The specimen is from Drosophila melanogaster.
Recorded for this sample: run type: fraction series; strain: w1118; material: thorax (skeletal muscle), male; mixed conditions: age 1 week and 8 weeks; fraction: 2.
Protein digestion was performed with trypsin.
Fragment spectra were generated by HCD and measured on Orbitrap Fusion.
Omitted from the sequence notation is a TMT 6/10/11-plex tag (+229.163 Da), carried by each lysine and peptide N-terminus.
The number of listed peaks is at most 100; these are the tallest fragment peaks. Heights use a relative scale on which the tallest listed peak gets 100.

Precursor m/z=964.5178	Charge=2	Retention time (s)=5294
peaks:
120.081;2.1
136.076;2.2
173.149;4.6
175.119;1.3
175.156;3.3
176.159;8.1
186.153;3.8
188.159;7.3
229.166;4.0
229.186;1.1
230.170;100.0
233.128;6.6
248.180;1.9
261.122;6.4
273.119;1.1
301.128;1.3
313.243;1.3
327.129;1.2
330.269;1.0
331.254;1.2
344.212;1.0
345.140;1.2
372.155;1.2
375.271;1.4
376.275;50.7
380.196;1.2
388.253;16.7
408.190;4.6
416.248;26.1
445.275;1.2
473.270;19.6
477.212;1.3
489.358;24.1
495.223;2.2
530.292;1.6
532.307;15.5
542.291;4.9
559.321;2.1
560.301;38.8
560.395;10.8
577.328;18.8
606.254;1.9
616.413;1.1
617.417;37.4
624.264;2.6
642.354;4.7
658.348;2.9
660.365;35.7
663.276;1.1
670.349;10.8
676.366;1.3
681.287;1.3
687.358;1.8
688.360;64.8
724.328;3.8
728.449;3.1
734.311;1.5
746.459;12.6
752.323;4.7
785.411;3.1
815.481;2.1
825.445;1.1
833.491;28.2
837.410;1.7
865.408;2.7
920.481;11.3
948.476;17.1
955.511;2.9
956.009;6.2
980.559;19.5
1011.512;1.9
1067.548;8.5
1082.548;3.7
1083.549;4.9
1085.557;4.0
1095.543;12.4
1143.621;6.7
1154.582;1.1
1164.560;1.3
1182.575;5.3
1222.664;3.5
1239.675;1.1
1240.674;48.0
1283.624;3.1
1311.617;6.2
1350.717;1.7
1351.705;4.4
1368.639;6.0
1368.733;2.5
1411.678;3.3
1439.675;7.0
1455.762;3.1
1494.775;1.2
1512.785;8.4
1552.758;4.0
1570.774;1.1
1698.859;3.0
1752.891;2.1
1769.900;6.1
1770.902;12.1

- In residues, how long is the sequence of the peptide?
  A total of 13 residues.

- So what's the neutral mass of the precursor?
  1927.021 Da, where the mass equals 2 times (m/z − 1.00728).

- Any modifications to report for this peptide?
  No, none.

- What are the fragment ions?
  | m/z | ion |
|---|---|
| 120.08 | Imm-F |
| 136.08 | Imm-Y |
| 230.17 | whole tag |
| 233.13 | internal PY-CO |
| 261.12 | internal PY |
| 273.12 | internal GSQ |
| 345.14 | internal SEGA |
| 376.28 | y1 |
| 388.25 | a1 |
| 408.19 | internal PYF |
| 416.25 | b1 |
| 445.28 | a2 |
| 473.27 | b2 |
| 489.36 | y2 |
| 495.22 | internal PYFS |
| 532.31 | a3 |
| 542.29 | b3-H2O |
| 560.30 | b3 |
| 560.40 | y3 |
| 617.42 | y4 |
| 624.26 | internal PYFSE |
| 660.37 | a4 |
| 670.35 | b4-H2O |
| 681.29 | internal PYFSEG |
| 688.36 | b4 |
| 728.45 | y5-H2O |
| 746.46 | y5 |
| 785.41 | b5 |
| 815.48 | y6-H2O |
| 833.49 | y6 |
| 920.48 | a6 |
| 948.48 | b6 |
| 955.51 | parent-H2O(2+) |
| 956.01 | parent-NH3(2+) |
| 980.56 | y7 |
| 1067.55 | a7 |
| 1095.54 | b7 |
| 1143.62 | y8 |
| 1154.58 | a8 |
| 1164.56 | b8-H2O |
| 1182.58 | b8 |
| 1222.66 | y9-H2O |
| 1240.67 | y9 |
| 1283.62 | a9 |
| 1311.62 | b9 |
| 1350.72 | y10-H2O |
| 1351.71 | y10-NH3 |
| 1368.64 | b10 |
| 1368.73 | y10 |
| 1411.68 | a11 |
| 1439.68 | b11 |
| 1455.76 | y11 |
| 1494.78 | y12-H2O |
| 1512.79 | y12 |
| 1552.76 | b12 |

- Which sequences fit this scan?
  * WGSQPYFSEGALK: 99%